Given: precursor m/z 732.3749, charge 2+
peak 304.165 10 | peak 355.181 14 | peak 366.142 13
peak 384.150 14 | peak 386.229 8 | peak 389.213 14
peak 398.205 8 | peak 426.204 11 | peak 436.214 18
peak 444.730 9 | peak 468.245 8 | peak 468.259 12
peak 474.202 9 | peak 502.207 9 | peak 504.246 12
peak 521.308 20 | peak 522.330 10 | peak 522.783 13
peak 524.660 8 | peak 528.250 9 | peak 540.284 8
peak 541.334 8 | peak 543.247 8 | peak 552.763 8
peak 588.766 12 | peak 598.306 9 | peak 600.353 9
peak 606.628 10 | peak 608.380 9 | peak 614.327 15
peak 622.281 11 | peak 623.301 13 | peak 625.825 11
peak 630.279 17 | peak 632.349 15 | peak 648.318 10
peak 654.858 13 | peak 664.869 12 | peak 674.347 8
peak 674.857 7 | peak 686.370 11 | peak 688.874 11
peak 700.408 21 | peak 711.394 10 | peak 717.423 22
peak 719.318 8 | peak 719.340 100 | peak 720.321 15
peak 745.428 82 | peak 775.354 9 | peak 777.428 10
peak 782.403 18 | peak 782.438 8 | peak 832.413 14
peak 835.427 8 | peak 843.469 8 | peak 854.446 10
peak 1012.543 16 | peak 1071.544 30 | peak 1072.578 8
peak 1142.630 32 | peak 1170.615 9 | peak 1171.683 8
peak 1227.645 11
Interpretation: KDLFQLPGGDVGFA 85%; or anything else 15%
Mods: none
Chemical formula: C68H102N16O20
Precursor error: -7.1 ppm
Matched intensity: 38%
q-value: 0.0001
Source protein: TonB-dependent outer membrane receptor (CCNA_01034, A0A0H3C8G9)
Protein positions: 642-655
Species: Caulobacter vibrioides
Peak labels: 304.165 [int VGF], 426.204 [int PGGDV], 504.246 [int DLFQ], 614.327 [b12^2+], 622.281 [y7], 632.349 [b5], 719.340 [y8], 745.428 [b6], 832.413 [y9], 1071.544 [b10], 1142.630 [a11], 1170.615 [b11], 1227.645 [b12]

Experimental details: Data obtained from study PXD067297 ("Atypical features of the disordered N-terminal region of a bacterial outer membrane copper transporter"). Organism of origin: Caulobacter vibrioides NA1000. The sample: strain: NA1000; medium: PYE. Digestion protease: trypsin. Recorded on timsTOF Pro.